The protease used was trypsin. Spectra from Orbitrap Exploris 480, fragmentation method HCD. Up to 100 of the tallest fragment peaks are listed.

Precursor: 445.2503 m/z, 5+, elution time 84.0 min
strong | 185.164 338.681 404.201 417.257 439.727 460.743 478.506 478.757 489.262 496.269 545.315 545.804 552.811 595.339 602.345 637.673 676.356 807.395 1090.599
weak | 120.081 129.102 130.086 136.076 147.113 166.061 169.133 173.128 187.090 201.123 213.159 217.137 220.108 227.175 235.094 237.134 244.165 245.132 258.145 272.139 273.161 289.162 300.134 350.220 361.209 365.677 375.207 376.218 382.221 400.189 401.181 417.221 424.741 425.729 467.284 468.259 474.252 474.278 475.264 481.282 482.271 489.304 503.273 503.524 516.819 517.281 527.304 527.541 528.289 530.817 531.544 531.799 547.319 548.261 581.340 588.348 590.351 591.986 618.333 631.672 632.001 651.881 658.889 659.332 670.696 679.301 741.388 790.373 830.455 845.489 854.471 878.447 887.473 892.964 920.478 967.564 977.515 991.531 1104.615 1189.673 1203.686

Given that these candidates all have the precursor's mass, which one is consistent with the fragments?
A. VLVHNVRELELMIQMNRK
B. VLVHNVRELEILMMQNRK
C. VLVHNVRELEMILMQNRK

VLVHNVRELEILMMQNRK, listed as B. Matches among the b and y ions: 18 for A, 22 for B and 17 for C.

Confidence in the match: 99%
Marked peaks: {"147.11": "y1", "417.26": "y3", "545.32": "y4", "273.16": "y4^2+", "676.36": "y5", "338.68": "y5^2+", "807.40": "y6", "404.20": "y6^2+", "920.48": "y7", "460.74": "y7^2+", "517.28": "y8^2+", "830.46": "y13^2+", "887.47": "y14^2+", "591.99": "y14^3+", "637.67": "y15^3+", "670.70": "y16^3+", "213.16": "b2", "474.28": "b8^2+", "530.82": "b9^2+", "1189.67": "b10", "595.34": "b10^2+", "651.88": "b11^2+", "129.10": "y1-H2O", "130.09": "y1-NH3", "527.30": "y4-H2O", "528.29": "y4-NH3", "659.33": "y5-NH3", "790.37": "y6-NH3", "185.16": "a2", "217.14": "LM-CO internal", "227.18": "IL internal", "237.13": "VH internal", "245.13": "LM internal", "350.22": "LVH internal"}